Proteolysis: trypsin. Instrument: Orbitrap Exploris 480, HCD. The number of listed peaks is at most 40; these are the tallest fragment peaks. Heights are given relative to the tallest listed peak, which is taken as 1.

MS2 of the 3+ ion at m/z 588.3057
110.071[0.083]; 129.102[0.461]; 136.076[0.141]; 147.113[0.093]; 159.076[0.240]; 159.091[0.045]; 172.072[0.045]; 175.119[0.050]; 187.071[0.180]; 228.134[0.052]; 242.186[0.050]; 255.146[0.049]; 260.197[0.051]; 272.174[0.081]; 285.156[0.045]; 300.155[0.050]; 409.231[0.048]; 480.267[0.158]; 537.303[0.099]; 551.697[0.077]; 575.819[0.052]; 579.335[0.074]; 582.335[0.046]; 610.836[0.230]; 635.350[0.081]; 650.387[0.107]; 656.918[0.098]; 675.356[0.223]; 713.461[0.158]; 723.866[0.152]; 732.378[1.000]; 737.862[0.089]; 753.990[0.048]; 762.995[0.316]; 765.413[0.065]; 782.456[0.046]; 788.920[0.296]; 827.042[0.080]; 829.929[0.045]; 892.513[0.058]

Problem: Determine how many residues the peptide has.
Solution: Number of residues: 15.

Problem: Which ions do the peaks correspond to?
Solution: 175.119: y1 +R, 272.174: y2 +P, 409.231: y3 +H, 480.267: y4 +A, 579.335: y5 +V, 765.413: y6 +W, 610.836: y10++, 675.356: y11++ +E, 732.378: y12++ +N, 788.920: y13++ +I, 187.071: b2 +DA, 300.155: b3 +I, 255.146: y2-NH3, 723.866: y12-NH3++, 737.862: b13-NH3++, 159.076: a2, 228.134: internal IN, 110.071: imm. H, 159.091: imm. W

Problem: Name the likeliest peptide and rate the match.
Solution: DAINEALRDWVAHPR
P(correct): 0.99
Other candidates: none

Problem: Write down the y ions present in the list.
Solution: y1, y2, y3, y4, y5, y6, y10, y11, y12 and y13.

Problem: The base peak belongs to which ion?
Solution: The peak at m/z 732.378 is the ion y12++, which here means the last 12 residues (NEALRDWVAHPR), charge 2+.

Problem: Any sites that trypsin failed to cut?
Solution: Yes, 1; the enzyme did not cut after R8.

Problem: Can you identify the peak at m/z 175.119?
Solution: Peak m/z 175.119 -> y1: the last residue (R), charge 1+.